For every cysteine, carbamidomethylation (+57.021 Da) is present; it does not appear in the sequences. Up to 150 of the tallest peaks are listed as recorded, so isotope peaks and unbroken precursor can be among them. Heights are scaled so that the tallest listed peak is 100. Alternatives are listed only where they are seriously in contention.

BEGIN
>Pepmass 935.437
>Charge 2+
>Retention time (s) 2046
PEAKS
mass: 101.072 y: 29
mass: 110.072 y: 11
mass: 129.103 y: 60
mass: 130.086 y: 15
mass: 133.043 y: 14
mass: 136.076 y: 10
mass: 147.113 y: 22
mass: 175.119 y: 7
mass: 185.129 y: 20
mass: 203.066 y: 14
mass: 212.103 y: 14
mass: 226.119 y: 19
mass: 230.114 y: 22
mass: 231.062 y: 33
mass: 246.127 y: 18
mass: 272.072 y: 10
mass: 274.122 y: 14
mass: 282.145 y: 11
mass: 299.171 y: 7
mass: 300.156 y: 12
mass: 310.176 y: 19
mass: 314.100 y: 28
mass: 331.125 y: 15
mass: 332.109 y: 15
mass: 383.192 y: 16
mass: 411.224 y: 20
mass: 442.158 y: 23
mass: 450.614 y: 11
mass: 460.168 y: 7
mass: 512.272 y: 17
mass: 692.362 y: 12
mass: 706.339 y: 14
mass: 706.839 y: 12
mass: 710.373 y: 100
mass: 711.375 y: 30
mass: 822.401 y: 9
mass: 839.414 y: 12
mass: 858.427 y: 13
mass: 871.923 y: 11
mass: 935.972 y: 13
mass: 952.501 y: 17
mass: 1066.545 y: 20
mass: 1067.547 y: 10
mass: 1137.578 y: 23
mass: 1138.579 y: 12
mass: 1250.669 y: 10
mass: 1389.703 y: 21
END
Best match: DDTQCLANLQ(+0.98)PTTTYK
Conf.: 99%
Other possibilities: none in contention
Formula: C78H124N20O31S
Intensity explained: 79%
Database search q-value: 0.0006
Assignments: 147.113 is y1, 310.176 is y2, 411.224 is y3, 512.272 is y4, 710.373 is y6, 839.414 is y7, 952.501 is y8, 1066.545 is y9, 1137.578 is y10, 1250.669 is y11, 231.062 is b2, 332.109 is b3, 460.168 is b4, 129.103 is y1-H2O, 130.086 is y1-NH3, 692.362 is y6-H2O, 314.100 is b3-H2O, 442.158 is b4-H2O, 203.066 is a2, 185.129 is internal LA, 212.103 is internal TQ-H2O, 230.114 is internal TQ, 246.127 is internal CL-CO, 274.122 is internal CL, 282.145 is internal PTT-H2O, 299.171 is internal LAN, 300.156 is internal PTT, 101.072 is immonium Q, 133.043 is immonium C(cam), 136.076 is immonium Y, 711.375 is y6 iso1, 1067.547 is y9 iso1, 1138.579 is y10 iso1

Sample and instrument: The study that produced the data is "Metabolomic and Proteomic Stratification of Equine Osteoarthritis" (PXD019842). The sample analysed here came from Equus caballus. Synovial fluid treated with hyaluronidase and filtered; native or ProteoMiner-depleted; trypsin (plus Lys-C for depleted) digestion; nanoLC Q Exactive, 60, 90 or 120 min gradients. The sample: material: synovial fluid; extract: native (no depletion). Digest: trypsin. Instrument | Q Exactive.